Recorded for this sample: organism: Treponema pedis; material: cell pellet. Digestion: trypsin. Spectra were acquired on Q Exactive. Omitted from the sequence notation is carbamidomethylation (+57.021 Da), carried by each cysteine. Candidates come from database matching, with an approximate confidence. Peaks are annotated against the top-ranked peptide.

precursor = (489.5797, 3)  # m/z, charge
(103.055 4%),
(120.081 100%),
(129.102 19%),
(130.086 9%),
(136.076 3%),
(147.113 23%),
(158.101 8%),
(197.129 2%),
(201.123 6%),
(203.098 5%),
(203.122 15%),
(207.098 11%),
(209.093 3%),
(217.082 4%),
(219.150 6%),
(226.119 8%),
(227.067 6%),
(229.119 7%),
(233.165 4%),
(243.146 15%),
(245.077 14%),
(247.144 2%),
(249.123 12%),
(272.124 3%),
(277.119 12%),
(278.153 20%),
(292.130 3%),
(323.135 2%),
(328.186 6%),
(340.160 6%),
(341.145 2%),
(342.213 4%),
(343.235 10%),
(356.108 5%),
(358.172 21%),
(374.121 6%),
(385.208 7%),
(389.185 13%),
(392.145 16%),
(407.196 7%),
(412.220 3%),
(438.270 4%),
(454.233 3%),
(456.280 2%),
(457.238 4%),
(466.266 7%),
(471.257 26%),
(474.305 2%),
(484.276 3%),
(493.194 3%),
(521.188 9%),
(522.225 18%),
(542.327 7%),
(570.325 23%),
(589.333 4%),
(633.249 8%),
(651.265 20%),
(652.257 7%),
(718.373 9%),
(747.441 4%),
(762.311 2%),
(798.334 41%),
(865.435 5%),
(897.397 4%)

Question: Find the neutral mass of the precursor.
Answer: 1465.717 Da. Working: subtract the proton mass 1.00728 from the m/z, then multiply by 3.

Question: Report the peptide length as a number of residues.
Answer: Residues: 12.

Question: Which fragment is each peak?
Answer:
mz,ion
120.081,immonium F
129.102,y1-18
130.086,y1-17
147.113,y1
201.123,internal-DL-28
217.082,internal-ED-28
219.150,internal-VF-28
226.119,b2-17
227.067,internal-ED-18
229.119,internal-DL
243.146,b2
245.077,internal-ED
247.144,internal-VF
249.123,internal-FE-28
277.119,internal-FE
278.153,y2
328.186,internal-DLV
340.160,b3-18
341.145,b3-17
356.108,internal-EDE-18
358.172,b3
374.121,internal-EDE
389.185,y3-18
392.145,internal-FED
407.196,y3
454.233,b4-17
456.280,internal-KDLV
471.257,b4
521.188,internal-FEDE
522.225,y4
542.327,a5
570.325,b5
633.249,y5-18
651.265,y5
798.334,y6
897.397,y7

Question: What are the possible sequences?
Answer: NKDLVVFEDEMK (almost certain, 99%)

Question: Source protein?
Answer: Ferredoxin-NADP(+) reductase subunit alpha (TPE_1107, S5ZZD5, Treponema pedis), residues 136 to 147.